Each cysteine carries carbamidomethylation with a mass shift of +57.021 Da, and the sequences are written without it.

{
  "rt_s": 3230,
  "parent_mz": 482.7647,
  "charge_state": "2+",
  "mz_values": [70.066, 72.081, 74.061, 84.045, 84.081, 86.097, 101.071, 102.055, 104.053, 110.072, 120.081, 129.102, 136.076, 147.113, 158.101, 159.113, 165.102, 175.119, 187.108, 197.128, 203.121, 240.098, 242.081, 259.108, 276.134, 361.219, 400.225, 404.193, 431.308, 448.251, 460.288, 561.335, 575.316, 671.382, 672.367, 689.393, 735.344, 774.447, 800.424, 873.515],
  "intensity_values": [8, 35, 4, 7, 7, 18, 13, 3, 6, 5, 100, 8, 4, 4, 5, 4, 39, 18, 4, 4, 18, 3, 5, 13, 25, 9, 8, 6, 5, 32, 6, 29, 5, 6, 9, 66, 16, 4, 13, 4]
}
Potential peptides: {"FQQISSVR": "confident, 99%"}
Molecular formula: C42H69N13O13; Theoretical neutral mass: 963.5138 Da; Precursor error: +1.1 ppm; Bond coverage: 5 of 7; From protein: Synaptogyrin-3 (Syngr3, Q8R191); Position in protein: 92-99; Taxon: Mus musculus; Order not fixed by the main ion series: F1-Q2, S6-V7
Assigned peaks: imm. V at 72.081; imm. Q-NH3 at 84.045; imm. L/I at 86.097; imm. Q at 101.071; imm. F at 120.081; internal-SV-CO at 159.113; y1 at 175.119; internal-SV at 187.108; b2-NH3 at 259.108; b2 at 276.134; y3 at 361.219; y7-H2O^2 at 400.225; b3 at 404.193; y4 at 448.251; y5 at 561.335; y6-H2O at 671.382; y6-NH3 at 672.367; y6 at 689.393; y7-NH3 at 800.424

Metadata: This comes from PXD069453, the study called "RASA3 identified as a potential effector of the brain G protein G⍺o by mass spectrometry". Species: Mus musculus. Conditions of this sample: material: whole brain lysate immunoprecipitate; treatment: anti-Gαo IP, GTPγS; dose: 100 µM nucleotide; extract: gel plug in-gel tryptic digest. The digest was prepared with trypsin. The measurements were made on Q Exactive Plus.